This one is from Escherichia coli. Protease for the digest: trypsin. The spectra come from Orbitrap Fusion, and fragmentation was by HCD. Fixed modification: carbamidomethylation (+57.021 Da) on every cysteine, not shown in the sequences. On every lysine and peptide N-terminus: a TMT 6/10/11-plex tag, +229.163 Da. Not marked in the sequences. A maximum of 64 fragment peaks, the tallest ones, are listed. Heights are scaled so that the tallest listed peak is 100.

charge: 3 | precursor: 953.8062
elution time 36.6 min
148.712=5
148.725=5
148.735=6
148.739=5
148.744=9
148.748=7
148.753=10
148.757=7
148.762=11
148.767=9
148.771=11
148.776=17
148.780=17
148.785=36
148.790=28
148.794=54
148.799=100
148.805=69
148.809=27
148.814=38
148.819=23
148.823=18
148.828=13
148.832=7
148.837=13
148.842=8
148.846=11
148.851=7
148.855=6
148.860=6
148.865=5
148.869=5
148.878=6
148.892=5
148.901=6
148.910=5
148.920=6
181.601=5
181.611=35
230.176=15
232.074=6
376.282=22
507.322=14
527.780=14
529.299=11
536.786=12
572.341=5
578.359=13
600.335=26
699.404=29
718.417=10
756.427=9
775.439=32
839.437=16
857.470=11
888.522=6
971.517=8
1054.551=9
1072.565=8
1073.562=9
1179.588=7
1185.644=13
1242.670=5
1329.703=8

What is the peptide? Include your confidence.
NGQAVGTNTIGSSEACMLGGM(+15.99)AMK
Probability: 98%

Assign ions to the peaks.
376.28 -> y1; 507.32 -> y2; 578.36 -> y3; 839.44 -> y6; 529.30 -> b3; 600.34 -> b4; 699.40 -> b5; 756.43 -> b6; 857.47 -> b7; 971.52 -> b8; 1072.57 -> b9; 1185.64 -> b10; 1242.67 -> b11; 1329.70 -> b12; 718.42 -> y5-CH4SO; 775.44 -> y6-CH4SO; 888.52 -> y7-CH4SO; 1054.55 -> b9-H2O; 572.34 -> a4; 1073.56 -> b9 M+1

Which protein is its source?
Glutamate decarboxylase alpha (gadA, P58228), residues 115 to 138; it is shared, with other genes numbering 1.

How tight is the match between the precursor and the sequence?
Compared with the calculated m/z (953.8006), the error amounts to +5.8 ppm.